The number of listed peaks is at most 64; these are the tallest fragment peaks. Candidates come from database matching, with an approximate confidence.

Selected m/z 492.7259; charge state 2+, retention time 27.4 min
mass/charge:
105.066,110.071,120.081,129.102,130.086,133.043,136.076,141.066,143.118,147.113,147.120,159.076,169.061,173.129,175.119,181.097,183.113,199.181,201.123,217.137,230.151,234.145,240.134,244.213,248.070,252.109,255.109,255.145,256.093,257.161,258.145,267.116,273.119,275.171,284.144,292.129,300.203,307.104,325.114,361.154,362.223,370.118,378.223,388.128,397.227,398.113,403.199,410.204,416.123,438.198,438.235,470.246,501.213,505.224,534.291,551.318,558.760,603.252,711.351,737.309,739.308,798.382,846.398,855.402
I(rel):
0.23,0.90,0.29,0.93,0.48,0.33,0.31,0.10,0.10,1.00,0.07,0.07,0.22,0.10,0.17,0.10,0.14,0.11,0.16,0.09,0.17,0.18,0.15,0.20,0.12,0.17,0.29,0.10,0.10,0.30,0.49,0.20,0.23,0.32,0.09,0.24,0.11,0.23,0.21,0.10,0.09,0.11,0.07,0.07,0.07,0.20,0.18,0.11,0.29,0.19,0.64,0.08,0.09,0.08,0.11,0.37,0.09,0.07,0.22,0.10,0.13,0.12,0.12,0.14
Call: EGSC(cam)LYQK
Confidence: 99%
Modified residues: carbamidomethylation on C4
Precursor mass error: -1.0 ppm
Explained intensity: 48%
Bond coverage: 7 of 7
Taxon: Entamoeba histolytica
Neutral mass: 983.437 Da
Assignments: y1 147.113 | y1-H2O 129.102 | y3 438.235 | y2-NH3 258.145 | y1-NH3 130.086 | y4 551.318 | immonium C(cam) 133.043 | y2 275.171 | immonium Y 136.076 | y2-H2O 257.161 | b4-H2O 416.123 | b2-H2O 169.061 | y5 711.351 | y7 855.402 | y6 798.382 | y4-NH3 534.291 | b3-H2O 256.093 | internal SC(cam)L 361.154 | a2 159.076

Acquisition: The sample material stems from Entamoeba histolytica HM-1:IMSS. The sample: strain: HM-1:IMSS; material: trophozoites; genotype: empty vector (pEhEx-HA mock); treatment: DSP crosslinking; medium: BIS medium; extract: anti-HA co-immunoprecipitation eluate. Enzyme: trypsin. Run on Orbitrap Fusion Lumos.